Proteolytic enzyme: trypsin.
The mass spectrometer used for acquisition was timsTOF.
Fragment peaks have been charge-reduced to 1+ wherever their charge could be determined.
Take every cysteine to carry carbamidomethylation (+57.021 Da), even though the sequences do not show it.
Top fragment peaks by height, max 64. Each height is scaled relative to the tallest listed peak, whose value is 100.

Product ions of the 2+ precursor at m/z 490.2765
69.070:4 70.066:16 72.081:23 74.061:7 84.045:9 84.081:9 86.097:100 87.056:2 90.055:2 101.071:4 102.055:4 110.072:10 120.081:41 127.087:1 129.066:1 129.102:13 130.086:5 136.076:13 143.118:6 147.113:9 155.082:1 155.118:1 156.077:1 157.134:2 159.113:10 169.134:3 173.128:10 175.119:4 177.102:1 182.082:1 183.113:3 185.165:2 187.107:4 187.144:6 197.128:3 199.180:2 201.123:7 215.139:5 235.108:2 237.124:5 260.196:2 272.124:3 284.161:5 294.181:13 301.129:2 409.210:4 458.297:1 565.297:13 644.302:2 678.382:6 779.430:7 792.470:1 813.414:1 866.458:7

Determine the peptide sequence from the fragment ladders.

The neutral mass is 978.538 Da for the 2+ precursor at m/z 490.2765.

y series (read from the C-terminus; start 19.018, water plus a proton):
y1 147.113: +128.095 = K
y2 294.181: +147.068 = F
y3 409.210: +115.029 = D
y? 565.297: +156.087 = perhaps R, or G + V (order unknown)
y? 678.382: +113.085 = L/I
y? 779.430: +101.048 = T
y? 866.458: +87.028 = S
Gap from the last y ion to MH+: 113.09 = L/I

Reading, N- to C-terminus: LSTL<156.087>DFK (unresolved stretches are given as masses). Each L may be isoleucine.

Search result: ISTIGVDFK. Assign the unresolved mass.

156.087: GV, 156.090 by calculation
Calculated mass 978.539 Da; observed 978.538 Da.

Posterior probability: 0.99
Ions assigned:
imm V 72.08
imm T 74.06
imm K-NH3 84.08
imm L/I 86.10
imm F 120.08
y1-H2O 129.10
y1-NH3 130.09
y1 147.11
a2 173.13
b2-H2O 183.11
int. TI-CO 187.14
int. TI-H2O 197.13
b2 201.12
int. TI 215.14
int. GVD 272.12
b3-H2O 284.16
y2 294.18
y3 409.21
y5 565.30
y6 678.38
y7 779.43
y8 866.46